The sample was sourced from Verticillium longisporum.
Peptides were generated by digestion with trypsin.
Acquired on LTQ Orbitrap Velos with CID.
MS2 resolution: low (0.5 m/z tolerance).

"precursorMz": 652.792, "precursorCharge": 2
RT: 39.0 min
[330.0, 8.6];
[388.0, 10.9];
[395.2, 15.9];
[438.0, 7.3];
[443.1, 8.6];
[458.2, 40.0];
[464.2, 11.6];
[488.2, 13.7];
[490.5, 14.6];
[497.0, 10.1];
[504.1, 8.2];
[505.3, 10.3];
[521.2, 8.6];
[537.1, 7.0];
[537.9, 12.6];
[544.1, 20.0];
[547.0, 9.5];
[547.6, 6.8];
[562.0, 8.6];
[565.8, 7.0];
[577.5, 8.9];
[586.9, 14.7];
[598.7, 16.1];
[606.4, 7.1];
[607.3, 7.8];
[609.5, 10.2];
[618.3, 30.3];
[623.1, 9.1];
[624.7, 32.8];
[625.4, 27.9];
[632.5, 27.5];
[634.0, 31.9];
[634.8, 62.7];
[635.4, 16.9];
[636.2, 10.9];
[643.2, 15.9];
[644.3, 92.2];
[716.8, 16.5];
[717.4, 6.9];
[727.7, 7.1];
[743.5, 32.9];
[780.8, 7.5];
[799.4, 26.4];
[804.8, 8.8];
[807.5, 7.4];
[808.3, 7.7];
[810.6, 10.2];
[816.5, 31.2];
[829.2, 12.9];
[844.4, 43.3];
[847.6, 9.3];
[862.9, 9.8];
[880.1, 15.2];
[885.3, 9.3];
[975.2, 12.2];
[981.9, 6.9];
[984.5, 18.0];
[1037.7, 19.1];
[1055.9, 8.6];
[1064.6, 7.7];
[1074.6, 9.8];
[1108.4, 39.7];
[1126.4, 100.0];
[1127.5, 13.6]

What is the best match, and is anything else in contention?
ETVMTVWHAAC(+57.02)
Posterior probability: 99%

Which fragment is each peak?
{"458.2": "y4", "488.2": "y8^2", "537.9": "y9^2", "644.3": "y5", "743.5": "y6", "844.4": "y7", "984.5": "b8", "1074.6": "y9", "1126.4": "b10", "1127.5": "b10 iso1"}

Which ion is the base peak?
m/z 1126.4: b10, the first 10 residues (ETVMTVWHAA), charge 1+.

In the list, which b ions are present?
b8 and b10.

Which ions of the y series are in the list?
y4, y5, y6, y7, y8 and y9.

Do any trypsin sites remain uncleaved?
Count: 0.